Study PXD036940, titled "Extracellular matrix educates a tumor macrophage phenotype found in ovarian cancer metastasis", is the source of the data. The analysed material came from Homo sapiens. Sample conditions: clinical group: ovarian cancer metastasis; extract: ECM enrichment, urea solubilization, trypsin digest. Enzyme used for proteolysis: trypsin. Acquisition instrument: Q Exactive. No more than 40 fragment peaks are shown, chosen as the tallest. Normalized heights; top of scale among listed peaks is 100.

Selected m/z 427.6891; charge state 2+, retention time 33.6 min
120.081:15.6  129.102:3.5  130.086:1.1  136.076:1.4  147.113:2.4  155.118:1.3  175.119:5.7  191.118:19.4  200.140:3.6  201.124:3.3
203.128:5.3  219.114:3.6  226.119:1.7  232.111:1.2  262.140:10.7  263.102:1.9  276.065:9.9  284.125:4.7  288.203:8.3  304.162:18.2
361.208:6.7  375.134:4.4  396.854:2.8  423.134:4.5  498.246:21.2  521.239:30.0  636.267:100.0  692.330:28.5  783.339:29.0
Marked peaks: y1 = 147.113; y2 = 262.140; y5 = 636.267; y6 = 783.339; b2 = 219.114; y1-H2O = 129.102; y1-NH3 = 130.086; a2 = 191.118; int. QDM = 375.134; immonium F = 120.081
Proposed peptides:
  AFQDMDK (prob. 85%)
  AFDQMDK (prob. 5%)
Mass error: -0.4 ppm | Cleavages seen: 4 of 6 | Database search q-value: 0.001 | Protein match: Teashirt homolog 2 (TSHZ2, Q9NRE2) | Residues: 262-268 | Taxon: Homo sapiens